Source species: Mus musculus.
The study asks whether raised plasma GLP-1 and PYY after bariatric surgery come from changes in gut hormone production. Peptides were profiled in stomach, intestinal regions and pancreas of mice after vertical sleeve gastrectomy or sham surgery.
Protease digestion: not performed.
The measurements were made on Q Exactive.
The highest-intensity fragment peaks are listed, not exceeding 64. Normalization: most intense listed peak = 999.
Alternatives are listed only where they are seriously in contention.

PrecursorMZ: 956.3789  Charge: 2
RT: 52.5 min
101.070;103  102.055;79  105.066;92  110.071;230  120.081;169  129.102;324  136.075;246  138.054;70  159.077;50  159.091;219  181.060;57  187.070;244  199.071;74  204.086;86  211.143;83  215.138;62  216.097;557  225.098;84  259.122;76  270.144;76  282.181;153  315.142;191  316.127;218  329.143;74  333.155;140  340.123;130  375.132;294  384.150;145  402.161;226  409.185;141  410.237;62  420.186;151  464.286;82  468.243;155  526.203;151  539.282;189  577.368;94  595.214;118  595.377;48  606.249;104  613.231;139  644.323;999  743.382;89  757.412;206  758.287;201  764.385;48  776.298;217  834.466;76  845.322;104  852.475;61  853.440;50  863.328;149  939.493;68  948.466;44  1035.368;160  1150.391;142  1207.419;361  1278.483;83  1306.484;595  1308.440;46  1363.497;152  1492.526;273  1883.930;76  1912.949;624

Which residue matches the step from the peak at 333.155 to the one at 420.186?
The distance between the peaks is 87.031, which fits the residue mass of serine (S), 87.032.

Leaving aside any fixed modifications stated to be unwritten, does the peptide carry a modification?
Nope.

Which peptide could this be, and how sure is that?
HSDWSYSGDDGVGESQW
Reliability: almost certain, 99%
Alternatives: n/a

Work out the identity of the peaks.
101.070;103[Imm-Q]  102.055;79[Imm-E]  105.066;92[n/a]  110.071;230[Imm-H]  120.081;169[n/a]  129.102;324[n/a]  136.075;246[Imm-Y]  138.054;70[n/a]  159.077;50[n/a]  159.091;219[Imm-W]  181.060;57[n/a]  187.070;244[n/a]  199.071;74[n/a]  204.086;86[n/a]  211.143;83[n/a]  215.138;62[n/a]  216.097;557[n/a]  225.098;84[b2]  259.122;76[n/a]  270.144;76[n/a]  282.181;153[n/a]  315.142;191[y2-H2O]  316.127;218[y2-NH3]  329.143;74[DGVG internal]  333.155;140[y2]  340.123;130[b3]  375.132;294[n/a]  384.150;145[n/a]  402.161;226[GESQ internal]  409.185;141[n/a]  410.237;62[n/a]  420.186;151[y3]  464.286;82[n/a]  468.243;155[n/a]  526.203;151[b4]  539.282;189[n/a]  577.368;94[n/a]  595.214;118[b11-H2O++]  595.377;48[n/a]  606.249;104[y5]  613.231;139[b5]  644.323;999[n/a]  743.382;89[n/a]  757.412;206[n/a]  758.287;201[b6-H2O]  764.385;48[n/a]  776.298;217[b6]  834.466;76[n/a]  845.322;104[b7-H2O]  852.475;61[n/a]  853.440;50[n/a]  863.328;149[b7]  939.493;68[n/a]  948.466;44[n/a]  1035.368;160[b9]  1150.391;142[b10]  1207.419;361[b11]  1278.483;83[n/a]  1306.484;595[b12]  1308.440;46[n/a]  1363.497;152[b13]  1492.526;273[b14]  1883.930;76[n/a]  1912.949;624[n/a]

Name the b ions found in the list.
b2, b3, b4, b5, b6, b7, b9, b10, b11, b12, b13 and b14.

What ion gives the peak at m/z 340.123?
m/z 340.123: b3, the first 3 residues (HSD), charge 1+.

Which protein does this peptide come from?
Carbonic anhydrase 6 (Ca6, P18761), residues 18 to 34 (not unique: other genes encoding it, 1).

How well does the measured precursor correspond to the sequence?
Since the calculated m/z is 956.3745, the error works out to +4.7 ppm.